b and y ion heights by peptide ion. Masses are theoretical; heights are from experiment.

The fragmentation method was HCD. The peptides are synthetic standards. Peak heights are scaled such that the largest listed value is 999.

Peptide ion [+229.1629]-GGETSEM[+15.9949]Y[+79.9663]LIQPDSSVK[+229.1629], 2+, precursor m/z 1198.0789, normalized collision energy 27
287.192/30 b1
344.213/20 b2
376.276/360 y1
473.256/110 b3
475.344/90 y2
562.376/70 y3
574.303/90 b4
649.408/609 y4
661.335/80 b5
764.435/30 y5
790.378/130 b6
861.488/999 y6
937.413/50 b7
989.547/330 y7
1102.631/110 y8
1215.715/70 y9
1293.527/90 b9
1406.611/230 b10
1458.744/20 y10
1534.670/410 b11
1605.780/30 y11
1746.750/130 b13
1821.854/30 y13

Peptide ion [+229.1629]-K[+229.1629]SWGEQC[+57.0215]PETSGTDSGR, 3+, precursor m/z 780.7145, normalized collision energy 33
175.119/100 y1
232.140/20 y2
294.218/50 b1^2+
319.172/709 y3
337.734/80 b2^2+
430.773/130 b3^2+
434.199/40 y4
459.284/90 b4^2+
503.725/160 y10^2+
523.805/370 b5^2+
535.247/20 y5
583.741/90 y11^2+
587.428/60 b1
587.835/559 b6^2+
592.269/130 y6
667.850/999 b7^2+
674.460/30 b2
679.301/180 y7
716.376/30 b8^2+
780.898/749 b9^2+
831.422/120 b10^2+
860.539/30 b3
874.938/40 b11^2+
903.448/40 b12^2+
909.391/100 y9
917.561/30 b4
953.972/20 b13^2+
1006.444/699 y10
1011.486/260 b14^2+
1046.604/90 b5
1083.512/50 b16^2+
1166.474/150 y11
1174.662/100 b6
1294.533/40 y12
1334.693/70 b7
1480.597/30 y14

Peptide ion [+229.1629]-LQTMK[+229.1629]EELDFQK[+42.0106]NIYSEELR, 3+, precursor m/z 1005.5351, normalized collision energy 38
175.119/310 y1
288.203/420 y2
343.254/360 b1
417.246/100 y3
471.313/240 b2
530.833/90 b5^2+
546.288/80 y4
572.361/110 b3
595.354/140 b6^2+
633.320/160 y5
659.876/380 b7^2+
703.401/90 b4
716.418/190 b8^2+
773.931/999 b9^2+
796.384/210 y6
847.465/150 b10^2+
909.468/100 y7
911.495/220 b11^2+
996.547/240 b12^2+
1023.511/250 y8
1053.569/260 b13^2+
1110.111/70 b14^2+
1193.616/120 y9
1321.675/70 y10
1468.743/210 y11
1583.770/70 y12